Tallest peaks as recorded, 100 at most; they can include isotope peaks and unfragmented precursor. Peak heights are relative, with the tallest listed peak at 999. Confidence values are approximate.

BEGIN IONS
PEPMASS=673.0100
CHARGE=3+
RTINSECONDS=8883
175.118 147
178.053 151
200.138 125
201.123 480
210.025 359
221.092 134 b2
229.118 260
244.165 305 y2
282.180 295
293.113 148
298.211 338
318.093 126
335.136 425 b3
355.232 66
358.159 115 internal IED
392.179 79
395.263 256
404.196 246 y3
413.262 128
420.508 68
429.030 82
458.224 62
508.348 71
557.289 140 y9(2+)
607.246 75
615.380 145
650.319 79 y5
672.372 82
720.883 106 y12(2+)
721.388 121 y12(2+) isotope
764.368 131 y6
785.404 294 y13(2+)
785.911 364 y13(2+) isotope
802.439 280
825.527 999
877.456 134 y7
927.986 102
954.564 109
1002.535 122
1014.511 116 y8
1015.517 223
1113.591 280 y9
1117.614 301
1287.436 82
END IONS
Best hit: YGNIEDLVVHLNFVC[Carbamidomethyl]PK - 0.99
Mods: carbamidomethylation on C15
Elemental formula: C92H141N23O26S
Intensity explained: 34%
Backbone bonds with an ion: 11 of 16
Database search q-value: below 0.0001
Protein match: Alkyldihydroxyacetonephosphate synthase (ads-1, O45218)
Position in protein: 255-271
Species: Caenorhabditis elegans
Neutral mass: 2016.008 Da
Residues whose order the peaks leave open: Y1-G2, D6-V8, F13-V14, P16-K17

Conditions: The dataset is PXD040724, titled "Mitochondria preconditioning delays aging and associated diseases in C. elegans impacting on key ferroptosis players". The sample analysed here came from Caenorhabditis elegans. Experimental condition: material: whole worms; extract: tryptic digest of worm lysate. The digesting enzyme was trypsin. Recorded on Q Exactive.